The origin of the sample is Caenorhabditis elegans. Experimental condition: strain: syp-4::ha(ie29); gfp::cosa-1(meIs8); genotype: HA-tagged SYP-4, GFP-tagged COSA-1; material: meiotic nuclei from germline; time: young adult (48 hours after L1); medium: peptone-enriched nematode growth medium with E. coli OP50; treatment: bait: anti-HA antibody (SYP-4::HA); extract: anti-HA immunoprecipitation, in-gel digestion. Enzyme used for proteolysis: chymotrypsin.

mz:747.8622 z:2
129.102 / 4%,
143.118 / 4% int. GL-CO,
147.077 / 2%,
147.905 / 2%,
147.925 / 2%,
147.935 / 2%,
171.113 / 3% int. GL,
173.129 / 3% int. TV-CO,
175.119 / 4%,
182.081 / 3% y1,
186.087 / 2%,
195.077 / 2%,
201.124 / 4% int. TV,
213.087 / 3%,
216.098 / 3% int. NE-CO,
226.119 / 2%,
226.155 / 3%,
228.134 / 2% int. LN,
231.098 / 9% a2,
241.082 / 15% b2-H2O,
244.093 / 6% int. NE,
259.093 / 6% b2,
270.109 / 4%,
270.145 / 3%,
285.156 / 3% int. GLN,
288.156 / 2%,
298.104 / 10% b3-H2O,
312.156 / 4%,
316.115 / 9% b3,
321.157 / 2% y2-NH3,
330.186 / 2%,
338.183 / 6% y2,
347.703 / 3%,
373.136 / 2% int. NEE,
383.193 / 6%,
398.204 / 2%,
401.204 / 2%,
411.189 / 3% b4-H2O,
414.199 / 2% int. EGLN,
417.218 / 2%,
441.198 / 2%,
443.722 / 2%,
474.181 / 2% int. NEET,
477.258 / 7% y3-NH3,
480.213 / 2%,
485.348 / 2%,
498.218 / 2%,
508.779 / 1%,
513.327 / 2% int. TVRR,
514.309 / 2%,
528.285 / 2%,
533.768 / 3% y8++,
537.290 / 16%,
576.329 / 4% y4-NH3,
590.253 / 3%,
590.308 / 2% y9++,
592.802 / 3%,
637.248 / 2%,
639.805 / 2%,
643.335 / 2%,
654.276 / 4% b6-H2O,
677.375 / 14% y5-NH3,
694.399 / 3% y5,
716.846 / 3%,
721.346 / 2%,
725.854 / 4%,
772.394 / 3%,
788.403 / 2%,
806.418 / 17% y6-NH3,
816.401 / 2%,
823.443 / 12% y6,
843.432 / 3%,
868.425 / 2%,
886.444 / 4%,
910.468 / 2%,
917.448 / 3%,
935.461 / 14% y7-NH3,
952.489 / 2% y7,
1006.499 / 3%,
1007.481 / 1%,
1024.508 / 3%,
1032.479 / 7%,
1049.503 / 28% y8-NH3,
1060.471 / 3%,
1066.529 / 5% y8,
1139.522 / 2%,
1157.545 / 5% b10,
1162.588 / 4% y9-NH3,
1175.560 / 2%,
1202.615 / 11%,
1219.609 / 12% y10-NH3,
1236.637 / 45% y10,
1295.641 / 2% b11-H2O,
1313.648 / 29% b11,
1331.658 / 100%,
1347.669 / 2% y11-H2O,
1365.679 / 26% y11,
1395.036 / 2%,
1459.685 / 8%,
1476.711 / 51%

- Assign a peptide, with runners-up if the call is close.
  EEGLNEETVRRY
Probability correct: 0.99

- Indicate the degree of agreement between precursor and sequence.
  We calculate m/z 747.8628, so the error is -0.8 ppm.

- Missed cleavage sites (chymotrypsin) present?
  It contains 1, located after L4.